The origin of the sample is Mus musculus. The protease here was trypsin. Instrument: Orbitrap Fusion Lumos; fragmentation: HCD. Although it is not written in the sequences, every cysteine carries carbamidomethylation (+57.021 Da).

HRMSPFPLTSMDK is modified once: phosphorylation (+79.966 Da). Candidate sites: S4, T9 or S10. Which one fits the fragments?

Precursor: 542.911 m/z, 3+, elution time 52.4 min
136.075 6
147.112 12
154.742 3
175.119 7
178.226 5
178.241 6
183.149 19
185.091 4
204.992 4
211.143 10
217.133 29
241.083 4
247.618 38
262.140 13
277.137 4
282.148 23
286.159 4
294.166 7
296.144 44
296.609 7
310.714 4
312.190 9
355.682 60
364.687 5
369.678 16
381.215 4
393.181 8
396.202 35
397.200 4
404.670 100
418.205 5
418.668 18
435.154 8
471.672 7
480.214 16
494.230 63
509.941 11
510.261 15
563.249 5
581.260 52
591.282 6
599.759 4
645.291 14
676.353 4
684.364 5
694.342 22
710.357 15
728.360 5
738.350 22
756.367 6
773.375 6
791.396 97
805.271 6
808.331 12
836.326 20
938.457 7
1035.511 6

y7++ at 396.202, y5 at 581.260 and y7 at 791.396 can be matched with the modification on S4, but not with it on T9. y7++ at 396.202, y5 at 581.260 and y7 at 791.396: consistent with S4, not with S10. Modified at S4: HRMS[Phospho]PFPLTSMDK.

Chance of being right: 99%
Assignments: 147.112 -> y1, 262.140 -> y2, 393.181 -> y3, 480.214 -> y4, 581.260 -> y5, 694.342 -> y6, 791.396 -> y7, 396.202 -> y7++, 938.457 -> y8, 1035.511 -> y9, 294.166 -> b2, 296.609 -> b4++, 836.326 -> b6, 418.668 -> b6++, 563.249 -> y5-H2O, 773.375 -> y7-H2O, 277.137 -> b2-NH3, 494.230 -> b4-H3PO4, 247.618 -> b4-H3PO4++, 591.282 -> b5-H3PO4, 296.144 -> b5-H3PO4++, 738.350 -> b6-H3PO4, 369.678 -> b6-H3PO4++, 418.205 -> b7-H3PO4++, 808.331 -> a6, 183.149 -> PL-CO internal, 211.143 -> PL internal, 312.190 -> PLT internal, 435.154 -> TSMD internal, 645.291 -> PLTSMD internal